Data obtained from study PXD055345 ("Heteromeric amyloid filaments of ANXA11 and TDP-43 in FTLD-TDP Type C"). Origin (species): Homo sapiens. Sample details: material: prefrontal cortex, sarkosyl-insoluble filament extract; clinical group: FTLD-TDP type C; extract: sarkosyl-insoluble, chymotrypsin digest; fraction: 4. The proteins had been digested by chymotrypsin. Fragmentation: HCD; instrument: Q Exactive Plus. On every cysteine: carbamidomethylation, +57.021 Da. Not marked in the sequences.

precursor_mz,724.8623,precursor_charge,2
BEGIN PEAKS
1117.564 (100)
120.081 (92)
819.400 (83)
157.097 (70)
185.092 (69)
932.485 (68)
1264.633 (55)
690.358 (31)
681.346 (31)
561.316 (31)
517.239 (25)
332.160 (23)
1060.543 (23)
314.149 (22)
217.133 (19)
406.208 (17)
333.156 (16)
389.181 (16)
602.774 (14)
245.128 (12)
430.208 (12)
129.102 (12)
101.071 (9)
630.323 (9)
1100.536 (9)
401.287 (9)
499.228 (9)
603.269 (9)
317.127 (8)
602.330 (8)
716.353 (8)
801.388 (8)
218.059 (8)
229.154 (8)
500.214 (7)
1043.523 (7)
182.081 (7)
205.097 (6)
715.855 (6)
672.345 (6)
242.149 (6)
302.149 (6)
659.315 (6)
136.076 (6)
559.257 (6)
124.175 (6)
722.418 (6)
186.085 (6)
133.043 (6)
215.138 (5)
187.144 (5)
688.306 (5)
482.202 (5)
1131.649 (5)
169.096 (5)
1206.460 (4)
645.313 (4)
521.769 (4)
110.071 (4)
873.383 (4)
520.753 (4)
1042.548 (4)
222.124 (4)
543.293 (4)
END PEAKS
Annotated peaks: {"401.287": "y3 +RIL", "561.316": "y4 +C", "690.358": "y5 +E", "819.400": "y6 +E", "932.485": "y7 +I", "1060.543": "y8 +Q", "1117.564": "y9 +G", "1264.633": "y10 +F", "681.346": "y11 2+ +P", "185.092": "b2 +SP", "332.160": "b3 +F", "389.181": "b4 +G", "517.239": "b5 +Q", "630.323": "b6 +I", "602.774": "b10 2+", "659.315": "b11 2+ +I", "672.345": "y5-H2O", "801.388": "y6-H2O", "1043.523": "y8-NH3", "521.769": "y8-H2O 2+", "1100.536": "y9-NH3", "314.149": "b3-H2O", "499.228": "b5-H2O", "500.214": "b5-NH3", "157.097": "a2", "602.330": "a6", "715.855": "precursor-H2O 2+", "716.353": "precursor-NH3 2+", "186.085": "internal GQ", "205.097": "internal FG", "217.133": "internal PF-CO", "242.149": "internal QI", "245.128": "internal PF", "302.149": "internal PFG", "333.156": "internal FGQ", "430.208": "internal PFGQ", "543.293": "internal PFGQI", "101.071": "imm Q", "120.081": "imm F", "133.043": "imm C(cam)"}
Match: SPFGQIEECRIL
Chance of being right: 99%
Modified residues: only the fixed ones | Elemental formula: C63H101N17O20S | Theoretical neutral mass: 1447.7129 Da | Mass error: -2.0 ppm | Share of listed intensity explained: 86% | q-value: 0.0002 | Taxon: Homo sapiens | Precursor neutral mass: 1447.710 Da | Residues the ladder does not order: none